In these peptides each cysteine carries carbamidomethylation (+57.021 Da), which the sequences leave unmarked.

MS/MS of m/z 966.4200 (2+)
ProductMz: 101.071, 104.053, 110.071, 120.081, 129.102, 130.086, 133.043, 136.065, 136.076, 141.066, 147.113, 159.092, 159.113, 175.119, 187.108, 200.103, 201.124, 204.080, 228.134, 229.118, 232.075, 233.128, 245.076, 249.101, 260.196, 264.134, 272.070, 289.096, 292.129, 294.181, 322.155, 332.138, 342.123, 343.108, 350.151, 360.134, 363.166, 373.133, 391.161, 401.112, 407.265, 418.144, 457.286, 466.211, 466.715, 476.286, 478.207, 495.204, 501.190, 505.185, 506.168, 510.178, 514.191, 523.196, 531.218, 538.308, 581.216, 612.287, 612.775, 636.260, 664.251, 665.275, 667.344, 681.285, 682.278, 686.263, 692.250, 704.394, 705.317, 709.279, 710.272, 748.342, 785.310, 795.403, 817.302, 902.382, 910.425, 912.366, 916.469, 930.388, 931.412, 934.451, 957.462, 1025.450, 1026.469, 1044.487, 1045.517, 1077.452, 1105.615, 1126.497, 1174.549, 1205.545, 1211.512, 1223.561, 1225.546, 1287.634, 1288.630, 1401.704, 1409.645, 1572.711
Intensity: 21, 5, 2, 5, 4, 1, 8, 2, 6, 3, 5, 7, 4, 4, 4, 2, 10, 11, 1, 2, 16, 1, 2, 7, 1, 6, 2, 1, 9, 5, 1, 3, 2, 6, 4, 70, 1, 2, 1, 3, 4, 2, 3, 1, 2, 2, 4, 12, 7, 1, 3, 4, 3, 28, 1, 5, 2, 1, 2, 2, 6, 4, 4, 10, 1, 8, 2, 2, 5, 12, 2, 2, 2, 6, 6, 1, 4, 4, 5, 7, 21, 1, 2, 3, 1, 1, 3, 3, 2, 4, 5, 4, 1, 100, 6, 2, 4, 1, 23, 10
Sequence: CAQYWPTDDQEMLFK, probability 0.99
Modifications: only the fixed ones
Theoretical neutral mass: 1930.8230 Da
Mass error: +1.3 ppm
From protein: Tyrosine-protein phosphatase non-receptor type 2 (PTPN2, P17706)
Position in protein: 123-137
Species: Homo sapiens
Residues whose order the peaks leave open: C1-A2
Assignments:
- 101.071: imm. Q
- 104.053: imm. M
- 120.081: imm. F
- 129.102: y1-H2O
- 130.086: y1-NH3
- 133.043: a1
- 136.076: imm. Y
- 147.113: y1
- 159.092: imm. W
- 200.103: int. AQ
- 204.080: a2
- 232.075: b2
- 264.134: int. QY-CO
- 292.129: int. QY
- 294.181: y2
- 322.155: int. YW-CO
- 332.138: a3
- 342.123: b3-H2O
- 343.108: b3-NH3
- 350.151: int. YW
- 360.134: b3
- 363.166: int. AQY
- 373.133: int. DQE
- 407.265: y3
- 478.207: int. QYW
- 495.204: a4
- 505.185: b4-H2O
- 506.168: b4-NH3
- 523.196: b4
- 538.308: y4
- 612.287: y10++
- 667.344: y5
- 681.285: a5
- 686.263: int. PTDDQE
- 692.250: b5-NH3
- 705.317: y11++
- 709.279: b5
- 795.403: y6
- 910.425: y7
- 1025.450: y8
- 1126.497: y9
- 1205.545: y10-H2O
- 1223.561: y10
- 1409.645: y11
- 1572.711: y12
Probable second peptide in the scan: QCELLLEEPDLDSTIR/2 at m/z 965.97, with y1 175.119, b2 289.096, y4 476.286, y6 704.394, y8 916.469, y9 1045.517, y11 1287.634

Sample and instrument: The sample was sourced from Homo sapiens. Sample details: material: cell line. Protease used: trypsin. Fragmentation type: HCD.